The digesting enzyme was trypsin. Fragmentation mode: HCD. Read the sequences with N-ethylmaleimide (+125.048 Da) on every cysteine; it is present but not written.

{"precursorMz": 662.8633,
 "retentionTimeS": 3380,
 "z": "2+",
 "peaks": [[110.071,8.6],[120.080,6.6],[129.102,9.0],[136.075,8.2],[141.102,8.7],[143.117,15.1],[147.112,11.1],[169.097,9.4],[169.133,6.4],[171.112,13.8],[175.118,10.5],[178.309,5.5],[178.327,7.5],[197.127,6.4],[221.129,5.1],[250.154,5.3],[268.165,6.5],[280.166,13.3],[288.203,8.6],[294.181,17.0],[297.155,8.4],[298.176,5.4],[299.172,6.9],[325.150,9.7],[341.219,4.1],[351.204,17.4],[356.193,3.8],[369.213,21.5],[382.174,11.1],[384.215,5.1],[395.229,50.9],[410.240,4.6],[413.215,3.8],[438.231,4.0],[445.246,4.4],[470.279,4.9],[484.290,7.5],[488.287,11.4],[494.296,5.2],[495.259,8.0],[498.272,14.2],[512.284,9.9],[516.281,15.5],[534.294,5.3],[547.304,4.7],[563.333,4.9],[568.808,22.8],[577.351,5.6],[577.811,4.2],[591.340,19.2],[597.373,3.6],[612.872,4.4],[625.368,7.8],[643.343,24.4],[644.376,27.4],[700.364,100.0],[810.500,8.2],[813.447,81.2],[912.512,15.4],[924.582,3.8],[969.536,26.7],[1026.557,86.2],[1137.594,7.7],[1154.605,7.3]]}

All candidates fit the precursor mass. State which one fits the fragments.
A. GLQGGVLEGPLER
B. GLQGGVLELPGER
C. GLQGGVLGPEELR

The answer is C. Looking at matched b and y ions, we get 14 for A, 14 for B and 16 for C.

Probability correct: 99%
Peak identities:
143.117 → a2+
171.112 → b2+
175.118 → y1+
268.165 → int(LGP)
288.203 → y2+
299.172 → b3+
356.193 → b4+
413.215 → b5+
484.290 → a6+
495.259 → b6-NH3+
512.284 → b6+
568.808 → y11-H2O++
577.811 → y11++
597.373 → a7+
625.368 → b7+
643.343 → y5+
700.364 → y6+
813.447 → y7+
912.512 → y8+
969.536 → y9+
1026.557 → y10+
1137.594 → y11-NH3+
1154.605 → y11+